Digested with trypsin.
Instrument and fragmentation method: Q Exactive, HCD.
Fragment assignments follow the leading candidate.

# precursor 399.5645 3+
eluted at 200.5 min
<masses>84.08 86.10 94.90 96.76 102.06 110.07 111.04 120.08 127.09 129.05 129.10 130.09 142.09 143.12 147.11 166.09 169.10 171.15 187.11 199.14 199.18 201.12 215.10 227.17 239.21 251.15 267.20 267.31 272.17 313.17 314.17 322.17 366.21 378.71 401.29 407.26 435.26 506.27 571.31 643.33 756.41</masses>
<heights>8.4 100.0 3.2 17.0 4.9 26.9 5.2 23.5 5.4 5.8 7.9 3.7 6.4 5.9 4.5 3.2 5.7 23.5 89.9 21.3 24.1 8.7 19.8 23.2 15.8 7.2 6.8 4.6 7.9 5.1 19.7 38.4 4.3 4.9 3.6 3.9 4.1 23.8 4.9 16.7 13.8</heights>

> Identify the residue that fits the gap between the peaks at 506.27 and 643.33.
Measured gap 137.06 versus residue mass 137.06: a match to histidine (H).

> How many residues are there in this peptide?
The peptide is 10 residues long.

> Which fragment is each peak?
272.17: y2+
506.27: y4+
643.33: y5+
322.17: y5++
756.41: y6+
378.71: y6++
435.26: y7++
215.10: b2+
313.17: y5-H2O++
187.11: a2+
199.18: int(IL-CO)
227.17: int(IL)
251.15: int(LH)
86.10: immonium L/I
110.07: immonium H
120.08: immonium F

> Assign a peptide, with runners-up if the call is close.
DVILLHSFPR 99%